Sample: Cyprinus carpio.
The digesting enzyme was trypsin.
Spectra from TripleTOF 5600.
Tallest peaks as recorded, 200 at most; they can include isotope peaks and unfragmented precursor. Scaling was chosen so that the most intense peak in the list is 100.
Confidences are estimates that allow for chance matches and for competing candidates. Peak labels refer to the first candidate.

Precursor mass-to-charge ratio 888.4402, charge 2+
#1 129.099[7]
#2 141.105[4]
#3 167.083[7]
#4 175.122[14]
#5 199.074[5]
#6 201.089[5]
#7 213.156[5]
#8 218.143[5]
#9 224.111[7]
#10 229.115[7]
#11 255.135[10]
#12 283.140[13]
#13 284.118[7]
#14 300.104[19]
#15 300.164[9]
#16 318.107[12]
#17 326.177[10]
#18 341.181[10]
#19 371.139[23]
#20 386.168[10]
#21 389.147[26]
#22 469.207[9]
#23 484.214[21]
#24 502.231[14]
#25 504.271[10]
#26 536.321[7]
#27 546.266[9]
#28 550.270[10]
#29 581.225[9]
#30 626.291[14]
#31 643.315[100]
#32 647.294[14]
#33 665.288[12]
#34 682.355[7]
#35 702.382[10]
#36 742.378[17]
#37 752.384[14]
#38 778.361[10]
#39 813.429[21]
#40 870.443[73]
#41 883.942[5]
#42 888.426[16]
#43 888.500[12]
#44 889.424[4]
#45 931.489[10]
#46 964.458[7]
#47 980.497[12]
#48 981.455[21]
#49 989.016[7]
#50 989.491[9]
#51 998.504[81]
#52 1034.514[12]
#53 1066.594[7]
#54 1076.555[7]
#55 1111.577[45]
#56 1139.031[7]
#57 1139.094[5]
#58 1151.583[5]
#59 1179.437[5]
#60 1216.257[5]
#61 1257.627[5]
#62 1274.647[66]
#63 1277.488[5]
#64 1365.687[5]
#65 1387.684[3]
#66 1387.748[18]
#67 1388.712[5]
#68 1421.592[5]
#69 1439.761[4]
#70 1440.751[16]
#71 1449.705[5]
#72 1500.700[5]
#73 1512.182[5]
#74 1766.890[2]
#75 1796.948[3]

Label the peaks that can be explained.
175.122 y1
283.140 internal PAN
300.104 b3-H2O
318.107 b3
371.139 b4-H2O
389.147 b4
469.207 internal PANAD
484.214 b5-H2O
502.231 b5
546.266 y5
626.291 y6-NH3
643.315 y6
647.294 b6-H2O
665.288 b6
742.378 y7
813.429 y8
870.443 y9
980.497 y10-H2O
981.455 y10-NH3
998.504 y10
1034.514 b10
1111.577 y11
1257.627 y12-NH3
1274.647 y12
1387.748 y13
1440.751 y14-H2O

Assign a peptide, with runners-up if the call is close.
EGMALYLQGAVPANADR
Estimated confidence: firm